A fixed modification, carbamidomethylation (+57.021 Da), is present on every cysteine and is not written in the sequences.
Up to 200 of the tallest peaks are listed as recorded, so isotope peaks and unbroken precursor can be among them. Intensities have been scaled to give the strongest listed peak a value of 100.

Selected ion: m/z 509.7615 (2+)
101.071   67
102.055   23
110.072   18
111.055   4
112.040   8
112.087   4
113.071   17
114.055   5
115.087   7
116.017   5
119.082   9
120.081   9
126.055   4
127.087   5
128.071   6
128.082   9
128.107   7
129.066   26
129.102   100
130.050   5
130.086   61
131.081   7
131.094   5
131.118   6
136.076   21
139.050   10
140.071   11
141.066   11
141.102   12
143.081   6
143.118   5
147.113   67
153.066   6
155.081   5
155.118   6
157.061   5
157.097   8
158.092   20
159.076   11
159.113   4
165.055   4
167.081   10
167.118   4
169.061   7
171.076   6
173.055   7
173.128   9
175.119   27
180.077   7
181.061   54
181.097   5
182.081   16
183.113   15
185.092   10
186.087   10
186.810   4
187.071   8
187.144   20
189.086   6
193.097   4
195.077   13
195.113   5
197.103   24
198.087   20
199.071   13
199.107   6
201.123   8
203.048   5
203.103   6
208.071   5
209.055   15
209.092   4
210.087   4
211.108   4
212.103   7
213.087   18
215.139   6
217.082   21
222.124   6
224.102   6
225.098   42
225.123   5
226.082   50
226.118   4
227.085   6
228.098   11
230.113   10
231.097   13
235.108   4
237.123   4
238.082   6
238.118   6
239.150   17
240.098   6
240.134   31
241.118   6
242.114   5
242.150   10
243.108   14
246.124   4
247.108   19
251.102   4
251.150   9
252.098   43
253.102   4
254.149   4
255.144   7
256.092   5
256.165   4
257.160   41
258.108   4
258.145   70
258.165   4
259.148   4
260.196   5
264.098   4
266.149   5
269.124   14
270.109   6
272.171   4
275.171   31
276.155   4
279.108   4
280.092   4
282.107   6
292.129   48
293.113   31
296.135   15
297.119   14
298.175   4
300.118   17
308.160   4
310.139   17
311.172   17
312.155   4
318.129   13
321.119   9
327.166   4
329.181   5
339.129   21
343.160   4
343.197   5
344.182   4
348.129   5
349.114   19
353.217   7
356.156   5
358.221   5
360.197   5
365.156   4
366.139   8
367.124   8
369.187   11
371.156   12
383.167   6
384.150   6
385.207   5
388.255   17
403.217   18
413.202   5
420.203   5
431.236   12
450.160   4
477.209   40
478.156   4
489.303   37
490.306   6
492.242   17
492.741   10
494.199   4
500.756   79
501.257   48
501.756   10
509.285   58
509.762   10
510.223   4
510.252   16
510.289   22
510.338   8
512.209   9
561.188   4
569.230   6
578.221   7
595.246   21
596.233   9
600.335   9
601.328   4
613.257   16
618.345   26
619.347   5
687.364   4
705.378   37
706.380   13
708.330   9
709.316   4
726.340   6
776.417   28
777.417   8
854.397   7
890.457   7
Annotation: 147.113 y1 | 275.171 y2 | 388.255 y3 | 489.303 y4 | 618.345 y5 | 705.378 y6 | 776.417 y7 | 890.457 y8 | 243.108 b2 | 129.102 y1-H2O | 130.086 y1-NH3 | 257.160 y2-H2O | 258.145 y2-NH3 | 600.335 y5-H2O | 687.364 y6-H2O | 225.098 b2-H2O | 226.082 b2-NH3 | 296.135 b3-H2O | 297.119 b3-NH3 | 383.167 b4-H2O | 384.150 b4-NH3 | 512.209 b5-H2O | 613.257 b6-H2O | 726.340 b7-H2O | 854.397 b8-H2O | 101.071 a1 | 500.756 parent-H2O 2+ | 509.762 parent 2+ | 300.118 int. SET-H2O | 318.129 int. SET | 343.197 int. TIQ | 344.182 int. ETI | 102.055 imm. E | 227.085 b2-NH3 isotope | 258.165 y2-H2O isotope | 259.148 y2-NH3 isotope | 490.306 y4 isotope | 501.257 parent-H2O 2+ isotope | 501.756 parent-H2O 2+ 2nd isotope | 619.347 y5 isotope | 706.380 y6 isotope | 777.417 y7 isotope
Proposed peptide: QNASETIQK, almost certain, 99%
Modifications: none | Chemical formula: C41H71N13O17 | Calculated mass: 1017.5091 Da | Error: -0.6 ppm | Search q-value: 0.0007 | Source protein: BMA-UBXN-6 (Bma-ubxn-6, A0A0H5SCP3) | Protein's organism: Brugia malayi | Measured neutral mass: 1017.508 Da

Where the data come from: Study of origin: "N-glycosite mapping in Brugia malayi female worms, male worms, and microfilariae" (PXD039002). The sample under study is from Brugia malayi. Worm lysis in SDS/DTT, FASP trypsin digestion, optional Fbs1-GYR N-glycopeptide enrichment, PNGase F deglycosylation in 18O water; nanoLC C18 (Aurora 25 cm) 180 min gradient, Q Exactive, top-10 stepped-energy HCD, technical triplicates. Experimental condition: material: microfilariae; time: microfilariae; treatment: PNGase F deglycosylation in 18O water; extract: total tryptic peptides (no enrichment). Proteins were digested with trypsin. Recorded with HCD fragmentation (instrument: Q Exactive).